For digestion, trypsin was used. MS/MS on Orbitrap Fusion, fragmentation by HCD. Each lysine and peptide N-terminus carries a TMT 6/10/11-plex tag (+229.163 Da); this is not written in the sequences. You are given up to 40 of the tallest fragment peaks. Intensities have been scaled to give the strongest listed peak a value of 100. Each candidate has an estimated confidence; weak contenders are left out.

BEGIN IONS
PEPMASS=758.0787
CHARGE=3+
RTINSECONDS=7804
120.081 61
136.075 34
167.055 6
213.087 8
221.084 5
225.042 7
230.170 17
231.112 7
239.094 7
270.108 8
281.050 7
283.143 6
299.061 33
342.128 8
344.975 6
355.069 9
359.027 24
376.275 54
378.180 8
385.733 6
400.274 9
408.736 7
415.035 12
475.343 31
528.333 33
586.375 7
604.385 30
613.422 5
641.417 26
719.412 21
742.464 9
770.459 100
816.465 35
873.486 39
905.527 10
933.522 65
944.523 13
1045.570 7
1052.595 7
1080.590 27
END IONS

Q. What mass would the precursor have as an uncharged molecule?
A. Mass (neutral) 2271.214 Da, computed as (m/z − 1.00728) × 3.

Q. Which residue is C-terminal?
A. K, lysine.

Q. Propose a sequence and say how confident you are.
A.
#1 GLQLEYFFTAGPDEVK [firm]

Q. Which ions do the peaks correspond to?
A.
120.081 → imm. F
136.075 → imm. Y
213.087 → internal PD
230.170 → cleaved tag
270.108 → internal GPD
342.128 → internal PDE
376.275 → y1
400.274 → b2
408.736 → y5^2
475.343 → y2
528.333 → b3
586.375 → y3-18
604.385 → y3
613.422 → a4
641.417 → b4
719.412 → y4
742.464 → a5
770.459 → b5
816.465 → y5
873.486 → y6
905.527 → a6
933.522 → b6
944.523 → y7
1045.570 → y8
1052.595 → a7
1080.590 → b7

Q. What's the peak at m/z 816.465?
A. The signal at m/z 816.465 corresponds to y5, namely the last 5 residues (PDEVK), charge 1+.

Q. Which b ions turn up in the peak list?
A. b2, b3, b4, b5, b6 and b7.

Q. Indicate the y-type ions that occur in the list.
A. y1, y2, y3, y4, y5, y6, y7 and y8.